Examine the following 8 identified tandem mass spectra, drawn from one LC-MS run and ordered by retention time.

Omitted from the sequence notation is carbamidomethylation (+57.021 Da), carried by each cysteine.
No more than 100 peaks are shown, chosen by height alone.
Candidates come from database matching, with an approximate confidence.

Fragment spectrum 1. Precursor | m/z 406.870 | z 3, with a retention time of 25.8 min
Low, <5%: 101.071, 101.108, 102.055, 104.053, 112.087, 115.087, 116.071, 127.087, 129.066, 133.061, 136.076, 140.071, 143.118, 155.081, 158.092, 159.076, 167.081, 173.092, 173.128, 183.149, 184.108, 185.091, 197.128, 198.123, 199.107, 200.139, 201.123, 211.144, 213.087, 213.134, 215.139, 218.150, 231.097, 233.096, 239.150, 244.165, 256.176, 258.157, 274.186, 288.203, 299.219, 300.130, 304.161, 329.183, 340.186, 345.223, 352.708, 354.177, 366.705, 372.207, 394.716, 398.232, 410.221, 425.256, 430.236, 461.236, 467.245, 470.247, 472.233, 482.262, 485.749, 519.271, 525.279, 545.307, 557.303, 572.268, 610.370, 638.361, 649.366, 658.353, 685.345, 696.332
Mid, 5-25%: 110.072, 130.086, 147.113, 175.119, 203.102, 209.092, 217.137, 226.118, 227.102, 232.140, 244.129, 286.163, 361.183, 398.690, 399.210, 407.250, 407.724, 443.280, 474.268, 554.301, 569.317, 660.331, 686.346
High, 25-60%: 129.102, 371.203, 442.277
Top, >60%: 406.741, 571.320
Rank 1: TEEAKDAEAVR
Probability: 0.90
PTMs: none; Backbone bonds with an ion: 9 of 10; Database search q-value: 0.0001; Observed mass: 1217.588 Da; Order taken from the database: T1-E2
Labelled peaks: 101.108 imm(K), 102.055 imm(E), 112.087 imm(R-17), 158.092 y1-17, 175.119 y1, 203.102 a2, 213.087 b2-18, 231.097 b2, 256.176 y2-18, 274.186 y2, 345.223 y3, 394.716 y7^2+, 430.236 y8^2+, 474.268 y4, 485.749 y9-18^2+, 545.307 y5, 660.331 y6

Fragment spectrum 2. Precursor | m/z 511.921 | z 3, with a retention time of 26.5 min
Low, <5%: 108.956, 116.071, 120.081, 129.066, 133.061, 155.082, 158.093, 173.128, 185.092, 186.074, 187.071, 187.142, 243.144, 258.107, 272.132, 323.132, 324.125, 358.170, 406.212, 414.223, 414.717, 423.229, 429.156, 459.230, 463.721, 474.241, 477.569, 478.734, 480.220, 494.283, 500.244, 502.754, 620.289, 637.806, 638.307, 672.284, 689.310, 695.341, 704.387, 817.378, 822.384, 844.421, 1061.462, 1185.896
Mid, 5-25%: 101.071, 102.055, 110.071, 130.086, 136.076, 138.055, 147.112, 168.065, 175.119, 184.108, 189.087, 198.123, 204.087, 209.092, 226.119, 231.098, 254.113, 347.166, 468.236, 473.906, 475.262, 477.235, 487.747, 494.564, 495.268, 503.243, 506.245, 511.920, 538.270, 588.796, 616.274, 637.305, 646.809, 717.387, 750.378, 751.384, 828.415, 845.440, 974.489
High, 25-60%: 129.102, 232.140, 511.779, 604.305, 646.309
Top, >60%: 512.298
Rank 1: NKDTTEQLEKDGR
Probability: 0.99
PTMs: none; Backbone bonds with an ion: 12 of 12; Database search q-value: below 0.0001; Observed mass: 1532.741 Da; Order taken from the database: none
Labelled peaks: 101.071 imm(Q), 102.055 imm(E), 158.093 y1-17, 175.119 y1, 226.119 b2-17, 231.098 internal TE, 232.140 y2, 243.144 b2, 258.107 internal EQ, 347.166 y3, 358.170 b3, 414.223 y7-18^2+, 414.717 y7-17^2+, 423.229 y7^2+, 473.906 y12^3+, 474.241 y12^3+ isotope, 475.262 y4, 487.747 y8^2+, 506.245 precursor-17^3+, 511.920 precursor^3+, 538.270 y9^2+, 588.796 y10^2+, 604.305 y5, 637.305 y11-18^2+, 637.806 y11-18^2+ isotope, 638.307 y11-18^2+ 2nd isotope, 646.309 y11^2+, 646.809 y11^2+ isotope, 672.284 b6-17, 689.310 b6, 717.387 y6, 828.415 y7-17, 845.440 y7, 974.489 y8

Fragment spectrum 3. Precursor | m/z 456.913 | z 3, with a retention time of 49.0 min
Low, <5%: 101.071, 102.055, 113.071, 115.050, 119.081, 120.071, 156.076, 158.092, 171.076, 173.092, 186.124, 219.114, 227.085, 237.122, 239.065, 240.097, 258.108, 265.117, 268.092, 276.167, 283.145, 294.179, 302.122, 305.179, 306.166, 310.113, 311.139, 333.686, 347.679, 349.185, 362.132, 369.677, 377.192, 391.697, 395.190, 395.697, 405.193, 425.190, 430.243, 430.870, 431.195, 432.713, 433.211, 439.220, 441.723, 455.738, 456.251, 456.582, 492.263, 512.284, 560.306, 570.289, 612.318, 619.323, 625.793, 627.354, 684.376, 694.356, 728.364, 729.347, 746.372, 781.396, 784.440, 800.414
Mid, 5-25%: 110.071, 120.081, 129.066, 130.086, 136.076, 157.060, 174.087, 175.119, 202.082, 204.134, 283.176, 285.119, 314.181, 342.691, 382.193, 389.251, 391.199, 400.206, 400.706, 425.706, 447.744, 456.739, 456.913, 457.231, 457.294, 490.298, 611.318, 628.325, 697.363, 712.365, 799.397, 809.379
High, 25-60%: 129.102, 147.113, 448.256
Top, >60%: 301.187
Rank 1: IARDEGSKAFFK
Probability: 0.90
PTMs: none; Backbone bonds with an ion: 6 of 11; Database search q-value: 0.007; Observed mass: 1367.717 Da; Order taken from the database: A2-E5, G6-S7, A9-F10
Labelled peaks: 102.055 imm(E), 120.081 imm(F), 129.102 y1-18, 130.086 y1-17, 147.113 y1, 294.179 y2, 439.220 b4-17, 456.913 precursor^3+, 512.284 y4, 619.323 y11-18^2+, 628.325 y11^2+, 729.347 b7, 784.440 y7

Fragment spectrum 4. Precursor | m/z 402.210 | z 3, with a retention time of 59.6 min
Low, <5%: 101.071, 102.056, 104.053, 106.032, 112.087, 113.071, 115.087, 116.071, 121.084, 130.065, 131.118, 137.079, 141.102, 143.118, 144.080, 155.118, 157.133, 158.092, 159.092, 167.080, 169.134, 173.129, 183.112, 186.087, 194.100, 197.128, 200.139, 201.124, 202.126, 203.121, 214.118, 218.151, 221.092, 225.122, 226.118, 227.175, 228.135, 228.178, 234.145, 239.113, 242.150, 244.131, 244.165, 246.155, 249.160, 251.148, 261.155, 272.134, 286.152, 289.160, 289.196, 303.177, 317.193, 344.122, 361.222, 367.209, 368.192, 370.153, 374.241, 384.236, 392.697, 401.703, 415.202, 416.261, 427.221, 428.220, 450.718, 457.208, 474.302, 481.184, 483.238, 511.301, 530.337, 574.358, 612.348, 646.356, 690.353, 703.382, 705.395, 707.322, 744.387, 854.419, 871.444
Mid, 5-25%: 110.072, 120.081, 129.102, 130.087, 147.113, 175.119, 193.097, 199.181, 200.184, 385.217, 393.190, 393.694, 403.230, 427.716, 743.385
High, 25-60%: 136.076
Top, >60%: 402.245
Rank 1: GYIQMTHLNK
Probability: 0.99
PTMs: none; Backbone bonds with an ion: 8 of 9; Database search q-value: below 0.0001; Observed mass: 1203.608 Da; Order taken from the database: G1-Y2
Labelled peaks: 101.071 imm(Q), 104.053 imm(M), 110.072 imm(H), 129.102 y1-18, 130.087 y1-17, 136.076 imm(Y), 137.079 imm(Y) isotope, 147.113 y1, 193.097 a2, 194.100 a2 isotope, 221.092 b2, 244.131 y2-17, 261.155 y2, 370.153 internal MTH, 374.241 y3, 427.221 y7-18^2+, 427.716 y7-17^2+, 428.220 y7-17^2+ isotope, 483.238 internal MTHL, 511.301 y4, 612.348 y5, 743.385 y6, 744.387 y6 isotope, 854.419 y7-17, 871.444 y7

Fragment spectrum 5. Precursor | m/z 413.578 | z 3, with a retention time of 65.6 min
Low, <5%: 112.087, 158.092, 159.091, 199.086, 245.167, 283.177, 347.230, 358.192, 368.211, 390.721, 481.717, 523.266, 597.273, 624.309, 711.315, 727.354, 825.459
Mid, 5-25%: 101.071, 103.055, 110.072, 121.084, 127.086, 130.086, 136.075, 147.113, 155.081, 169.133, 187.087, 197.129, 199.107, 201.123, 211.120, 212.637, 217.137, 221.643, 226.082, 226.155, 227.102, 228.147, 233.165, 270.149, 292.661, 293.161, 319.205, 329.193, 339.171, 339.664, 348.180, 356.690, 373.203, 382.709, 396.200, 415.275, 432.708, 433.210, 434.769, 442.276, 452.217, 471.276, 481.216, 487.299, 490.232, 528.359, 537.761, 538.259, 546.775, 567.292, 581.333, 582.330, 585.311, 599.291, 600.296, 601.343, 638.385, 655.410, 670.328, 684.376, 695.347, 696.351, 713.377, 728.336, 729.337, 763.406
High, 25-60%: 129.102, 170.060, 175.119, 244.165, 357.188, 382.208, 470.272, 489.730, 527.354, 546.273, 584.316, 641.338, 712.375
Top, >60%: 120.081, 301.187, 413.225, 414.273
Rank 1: ARELNQLLGPK
Probability: 0.99
PTMs: none; Backbone bonds with an ion: 9 of 10; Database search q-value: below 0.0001; Observed mass: 1237.712 Da; Order taken from the database: A1-R2
Labelled peaks: 101.071 imm(Q), 112.087 imm(R-17), 129.102 y1-18, 130.086 y1-17, 147.113 y1, 211.120 b2-17, 226.155 y2-18, 228.147 b2, 244.165 y2, 245.167 y2 isotope, 283.177 y3-18, 292.661 b5^2+, 293.161 b5^2+ isotope, 301.187 y3, 329.193 a3, 348.180 b6-17^2+, 356.690 b6^2+, 357.188 b3, 358.192 b3 isotope, 442.276 a4, 470.272 b4, 471.276 b4 isotope, 527.354 y5, 528.359 y5 isotope, 567.292 b5-17, 584.316 b5, 638.385 y6-17, 655.410 y6, 684.376 a6, 695.347 b6-17, 696.351 b6-17 isotope, 712.375 b6, 713.377 b6 isotope, 825.459 b7

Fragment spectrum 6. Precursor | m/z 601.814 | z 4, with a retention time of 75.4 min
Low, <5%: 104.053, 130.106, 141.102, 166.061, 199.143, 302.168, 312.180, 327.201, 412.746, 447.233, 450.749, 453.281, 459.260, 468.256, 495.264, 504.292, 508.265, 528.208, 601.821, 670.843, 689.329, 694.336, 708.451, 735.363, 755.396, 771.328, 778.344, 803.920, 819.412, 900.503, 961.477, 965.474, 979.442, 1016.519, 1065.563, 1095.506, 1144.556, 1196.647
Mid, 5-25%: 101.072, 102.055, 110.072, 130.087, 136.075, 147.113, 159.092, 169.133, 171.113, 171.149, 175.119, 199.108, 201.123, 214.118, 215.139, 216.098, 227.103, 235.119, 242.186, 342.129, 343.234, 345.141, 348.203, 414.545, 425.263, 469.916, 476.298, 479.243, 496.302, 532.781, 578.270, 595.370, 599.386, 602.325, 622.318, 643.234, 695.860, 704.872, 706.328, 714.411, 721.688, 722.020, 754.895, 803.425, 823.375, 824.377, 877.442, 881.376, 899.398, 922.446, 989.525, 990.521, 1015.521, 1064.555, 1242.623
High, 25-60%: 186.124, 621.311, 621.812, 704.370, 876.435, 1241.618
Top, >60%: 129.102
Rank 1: IKPHLMSQEVPEDWDKQPVK
Probability: 0.99
PTMs: none; Backbone bonds with an ion: 13 of 19; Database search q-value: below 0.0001; Observed mass: 2403.227 Da; Order taken from the database: I1-K2, L5-Q8, K16-Q17, P18-V19
Labelled peaks: 101.072 imm(Q), 102.055 imm(E), 104.053 imm(M), 110.072 imm(H), 129.102 y1-18, 130.087 y1-17, 130.106 y1-18 isotope, 147.113 y1, 159.092 imm(W), 242.186 b2, 342.129 internal PED, 343.234 y3, 345.141 internal SQE, 348.203 internal PHL, 414.545 y10^3+, 450.749 y7^2+, 453.281 y4-18, 459.260 b8-18^2+, 468.256 b8^2+, 476.298 b4, 479.243 internal PHLM, 508.265 y8^2+, 528.208 internal PEDW, 532.781 b9^2+, 599.386 y5, 621.311 y10^2+, 621.812 y10^2+ isotope, 622.318 y10^2+ 2nd isotope, 643.234 internal PEDWD, 670.843 y11^2+, 689.329 y17^3+, 694.336 internal PHLMSQ, 714.411 y6, 721.688 y18^3+, 722.020 y18^3+ isotope, 735.363 y12^2+, 771.328 internal PEDWDK, 900.503 y7, 1015.521 y8, 1016.519 y8 isotope, 1064.555 b9, 1065.563 b9 isotope, 1144.556 y9, 1241.618 y10, 1242.623 y10 isotope
Probable co-eluting peptide: VVPTPNNGSTELVALHR/3 at m/z 602.00, with 175.119 y1, 199.143 b2, 312.180 y2, 425.263 y3, 496.302 y4, 595.370 y5, 708.451 y6

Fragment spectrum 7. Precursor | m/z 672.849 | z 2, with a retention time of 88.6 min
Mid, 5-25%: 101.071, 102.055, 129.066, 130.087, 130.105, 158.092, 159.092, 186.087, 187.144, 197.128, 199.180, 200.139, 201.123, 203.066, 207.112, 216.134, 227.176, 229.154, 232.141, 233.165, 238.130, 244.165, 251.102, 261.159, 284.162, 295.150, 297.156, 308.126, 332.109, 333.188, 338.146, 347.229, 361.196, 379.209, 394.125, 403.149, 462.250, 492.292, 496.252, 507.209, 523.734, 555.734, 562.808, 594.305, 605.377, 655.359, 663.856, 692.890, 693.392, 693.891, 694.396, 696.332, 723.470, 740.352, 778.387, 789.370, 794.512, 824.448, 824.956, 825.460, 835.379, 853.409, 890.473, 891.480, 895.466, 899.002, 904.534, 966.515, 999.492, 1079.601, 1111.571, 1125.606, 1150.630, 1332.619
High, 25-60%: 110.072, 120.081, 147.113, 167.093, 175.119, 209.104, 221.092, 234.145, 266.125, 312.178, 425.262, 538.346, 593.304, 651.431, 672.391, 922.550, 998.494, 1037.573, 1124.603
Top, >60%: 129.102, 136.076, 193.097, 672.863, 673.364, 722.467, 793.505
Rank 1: GYSDEAALILHR
Probability: 0.99
PTMs: none; Backbone bonds with an ion: 10 of 11; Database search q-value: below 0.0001; Observed mass: 1343.683 Da; Order taken from the database: G1-Y2
Labelled peaks: 102.055 imm(E), 110.072 imm(H), 136.076 imm(Y), 158.092 y1-17, 175.119 y1, 193.097 a2, 199.180 internal LI-28, 203.066 internal SD, 221.092 b2, 227.176 internal LI, 251.102 internal YS, 295.150 y2-17, 308.126 b3, 312.178 y2, 332.109 internal SDE, 403.149 internal SDEA, 425.262 y3, 538.346 y4, 562.808 y10^2+, 651.431 y5, 722.467 y6, 723.470 y6 isotope, 793.505 y7, 794.512 y7 isotope, 904.534 y8-18, 922.550 y8, 1037.573 y9, 1124.603 y10, 1125.606 y10 isotope

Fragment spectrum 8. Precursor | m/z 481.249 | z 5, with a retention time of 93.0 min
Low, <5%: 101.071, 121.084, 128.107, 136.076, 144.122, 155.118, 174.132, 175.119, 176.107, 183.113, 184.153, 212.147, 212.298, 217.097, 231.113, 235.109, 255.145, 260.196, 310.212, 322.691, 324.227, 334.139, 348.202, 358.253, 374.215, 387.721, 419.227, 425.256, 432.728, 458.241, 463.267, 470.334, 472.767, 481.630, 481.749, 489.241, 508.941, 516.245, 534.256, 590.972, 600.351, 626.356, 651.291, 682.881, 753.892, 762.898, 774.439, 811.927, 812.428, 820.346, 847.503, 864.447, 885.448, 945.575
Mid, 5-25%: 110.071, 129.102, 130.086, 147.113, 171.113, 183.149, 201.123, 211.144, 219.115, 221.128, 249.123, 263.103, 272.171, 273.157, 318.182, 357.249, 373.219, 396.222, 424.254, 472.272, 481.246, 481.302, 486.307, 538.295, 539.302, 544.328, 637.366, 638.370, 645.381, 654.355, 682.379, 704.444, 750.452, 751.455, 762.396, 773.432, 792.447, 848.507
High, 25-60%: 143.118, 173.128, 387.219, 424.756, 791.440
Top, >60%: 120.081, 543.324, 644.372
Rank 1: TVFDAVM(+15.99)VCSGHHIQPHLPLK
Probability: 0.99
PTMs: oxidation on M7; Backbone bonds with an ion: 11 of 20; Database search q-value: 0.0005; Observed mass: 2401.209 Da; Order taken from the database: T1-V2, F3-A5, S10-Q15, P16-H17
Labelled peaks: 101.071 imm(Q), 110.071 imm(H), 120.081 imm(F), 121.084 imm(F) isotope, 129.102 y1-18, 130.086 y1-17, 147.113 y1, 173.128 a2, 174.132 a2 isotope, 183.113 b2-18, 201.123 b2, 260.196 y2, 324.227 internal LPL, 334.139 internal FDA, 348.202 internal PHL, 357.249 y3, 358.253 y3 isotope, 470.334 y4, 481.246 precursor^5+, 516.245 b5-18, 534.256 b5, 682.379 y12^2+, 682.881 y12^2+ isotope, 704.444 y6, 753.892 y13-17^2+, 762.396 y13^2+, 762.898 y13^2+ isotope, 811.927 y14^2+, 812.428 y14^2+ isotope, 885.448 y15^2+
Probable co-eluting peptide: GLFTGLTPR/2 at m/z 481.28, with 171.113 b2, 175.119 y1, 272.171 y2, 318.182 b3, 373.219 y3, 419.227 b4, 543.324 y5, 644.372 y6, 791.440 y7

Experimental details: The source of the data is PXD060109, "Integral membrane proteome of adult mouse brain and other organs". Sample species: Mus musculus. enzyme=trypsin.